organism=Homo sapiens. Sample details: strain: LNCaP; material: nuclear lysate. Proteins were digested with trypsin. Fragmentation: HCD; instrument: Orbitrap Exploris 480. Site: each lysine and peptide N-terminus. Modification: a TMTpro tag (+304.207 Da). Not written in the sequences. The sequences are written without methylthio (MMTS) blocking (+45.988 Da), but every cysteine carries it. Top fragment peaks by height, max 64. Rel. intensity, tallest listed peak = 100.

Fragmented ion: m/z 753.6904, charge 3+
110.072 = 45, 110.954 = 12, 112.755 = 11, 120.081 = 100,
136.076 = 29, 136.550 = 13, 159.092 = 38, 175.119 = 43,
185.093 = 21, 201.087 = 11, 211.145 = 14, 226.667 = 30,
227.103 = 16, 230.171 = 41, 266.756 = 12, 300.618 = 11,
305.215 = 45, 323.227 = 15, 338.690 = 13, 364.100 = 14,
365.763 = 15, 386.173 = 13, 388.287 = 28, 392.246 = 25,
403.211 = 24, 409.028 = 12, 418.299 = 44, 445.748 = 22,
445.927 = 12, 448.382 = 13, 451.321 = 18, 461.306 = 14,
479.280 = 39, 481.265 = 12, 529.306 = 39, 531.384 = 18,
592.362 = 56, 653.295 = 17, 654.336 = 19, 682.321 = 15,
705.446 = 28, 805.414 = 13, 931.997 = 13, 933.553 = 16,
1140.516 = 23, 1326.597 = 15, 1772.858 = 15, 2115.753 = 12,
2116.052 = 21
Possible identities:
- SHFEQWGTLTDCVVMR	0.99
Share of listed intensity explained: 40%
Bonds covered: 8 of 15
Observed mass: 2258.049 Da
Ion assignments:
175.119,y1
653.295,y5
1140.516,y10
1326.597,y11
392.246,b1
529.306,b2
338.690,b3++
805.414,b4
403.211,b4++
364.100,int. DCV
110.072,imm. H
120.081,imm. F
159.092,imm. W
305.215,tag ion